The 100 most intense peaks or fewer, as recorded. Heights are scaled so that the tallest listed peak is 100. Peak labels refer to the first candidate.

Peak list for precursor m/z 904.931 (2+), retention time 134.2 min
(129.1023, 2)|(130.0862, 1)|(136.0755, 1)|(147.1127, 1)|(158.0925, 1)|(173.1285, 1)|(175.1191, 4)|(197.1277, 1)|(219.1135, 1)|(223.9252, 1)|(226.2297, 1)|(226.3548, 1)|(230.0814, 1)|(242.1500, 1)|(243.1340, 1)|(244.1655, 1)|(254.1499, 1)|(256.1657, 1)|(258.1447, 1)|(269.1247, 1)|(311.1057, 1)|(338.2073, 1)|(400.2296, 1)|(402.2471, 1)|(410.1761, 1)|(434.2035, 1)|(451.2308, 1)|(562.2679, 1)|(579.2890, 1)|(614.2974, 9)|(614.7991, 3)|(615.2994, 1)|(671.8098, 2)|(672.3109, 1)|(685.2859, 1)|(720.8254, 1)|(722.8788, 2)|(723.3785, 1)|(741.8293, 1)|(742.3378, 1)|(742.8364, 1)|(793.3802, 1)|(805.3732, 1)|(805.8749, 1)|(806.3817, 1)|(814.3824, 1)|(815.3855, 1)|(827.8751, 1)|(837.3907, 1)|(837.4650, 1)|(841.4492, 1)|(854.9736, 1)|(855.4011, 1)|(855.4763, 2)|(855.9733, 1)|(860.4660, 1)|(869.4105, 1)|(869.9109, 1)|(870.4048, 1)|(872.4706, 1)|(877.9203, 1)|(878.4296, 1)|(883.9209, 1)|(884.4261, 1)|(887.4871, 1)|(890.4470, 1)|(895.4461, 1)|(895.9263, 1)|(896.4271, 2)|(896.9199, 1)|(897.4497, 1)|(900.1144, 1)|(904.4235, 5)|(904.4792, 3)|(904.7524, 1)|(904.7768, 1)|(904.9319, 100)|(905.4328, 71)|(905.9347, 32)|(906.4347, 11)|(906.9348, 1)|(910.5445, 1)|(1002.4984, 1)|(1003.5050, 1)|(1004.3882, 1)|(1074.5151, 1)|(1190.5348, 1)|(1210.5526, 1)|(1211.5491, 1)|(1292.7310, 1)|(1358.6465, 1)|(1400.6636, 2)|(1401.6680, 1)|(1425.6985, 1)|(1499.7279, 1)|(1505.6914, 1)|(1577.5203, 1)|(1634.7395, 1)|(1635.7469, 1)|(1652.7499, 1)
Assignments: 136.08 (Y immonium), 158.09 (y1-NH3), 175.12 (y1), 197.13 (a2), 338.21 (b3), 434.20 (y3-NH3), 451.23 (y3), 562.27 (y4-NH3), 579.29 (y4), 614.30 (y9 2+), 614.80 (y9 2+ isotope), 615.30 (y9 2+ 2nd isotope), 671.81 (y10 2+), 672.31 (y10 2+ isotope), 895.93 (precursor-H2O 2+), 896.43 (precursor-NH3 2+), 904.93 (precursor 2+), 905.43 (precursor 2+ isotope), 905.93 (precursor 2+ 2nd isotope), 906.43 (precursor 2+ 3rd isotope), 1210.55 (y9-NH3), 1211.55 (y9-NH3 isotope), 1358.65 (b11), 1505.69 (b12), 1634.74 (b13), 1635.75 (b13 isotope)
Match: (pyro)-QLLEDSNRYQQFER
Confidence in the match: firm, 99%
Also possible: nothing close
Mods: cyclisation to pyroglutamate on the N-terminus | Elemental formula: C78H117N23O27 | Calculated mass: 1807.8489 Da | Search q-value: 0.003 | From protein: Spectrin alpha chain (alpha-Spec, P13395) | Species: Drosophila melanogaster

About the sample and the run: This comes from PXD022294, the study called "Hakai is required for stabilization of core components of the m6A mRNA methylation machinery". Organism of origin: Drosophila melanogaster. The sample: strain: S2R+; material: cells; genotype: control knockdown (lacZ dsRNA). Digest: trypsin. Spectra were recorded on Q Exactive Plus using HCD fragmentation.